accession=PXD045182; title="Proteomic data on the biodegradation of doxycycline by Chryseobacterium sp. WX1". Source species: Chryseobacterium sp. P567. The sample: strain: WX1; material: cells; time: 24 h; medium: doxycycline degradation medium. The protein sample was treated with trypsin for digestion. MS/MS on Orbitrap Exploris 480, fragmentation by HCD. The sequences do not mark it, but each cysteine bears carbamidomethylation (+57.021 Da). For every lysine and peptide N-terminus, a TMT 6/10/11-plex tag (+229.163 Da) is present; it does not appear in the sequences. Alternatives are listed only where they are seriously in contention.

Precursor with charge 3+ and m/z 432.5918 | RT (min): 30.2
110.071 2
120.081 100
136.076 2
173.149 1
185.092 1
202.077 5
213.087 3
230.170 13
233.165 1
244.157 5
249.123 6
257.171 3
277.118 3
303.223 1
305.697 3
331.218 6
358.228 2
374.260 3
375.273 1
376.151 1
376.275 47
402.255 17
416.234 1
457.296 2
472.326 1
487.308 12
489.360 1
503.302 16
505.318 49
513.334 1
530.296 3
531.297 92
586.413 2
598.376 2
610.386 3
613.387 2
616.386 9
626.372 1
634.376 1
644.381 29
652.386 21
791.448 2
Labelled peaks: {"immonium F": 120.081, "b3": 531.297, "y2": 505.318, "y1": 376.275, "b4": 644.381, "y3": 652.386, "b2": 402.255, "a3": 503.302, "cleaved tag": 230.170, "y2-H2O": 487.308, "a4": 616.386, "b1": 331.218, "int(FE-CO)": 249.123, "y2-H2O++": 244.157, "a2": 374.260, "int(FE)": 277.118, "b5": 791.448, "b4-H2O": 626.372, "y3-H2O": 634.376, "a1": 303.223}
Proposed peptides:
- TAEIFEK [99%]
Formula: C54[13C]8H100N10[15N]2O17
Monoisotopic mass: 1294.7538 Da
Mass error: -0.2 ppm
Matched intensity: 91%
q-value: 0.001
From protein: Single-stranded DNA-binding protein (ssb, A0A411DQH4)
Neutral mass: 1294.754 Da
Residues the ladder does not order: none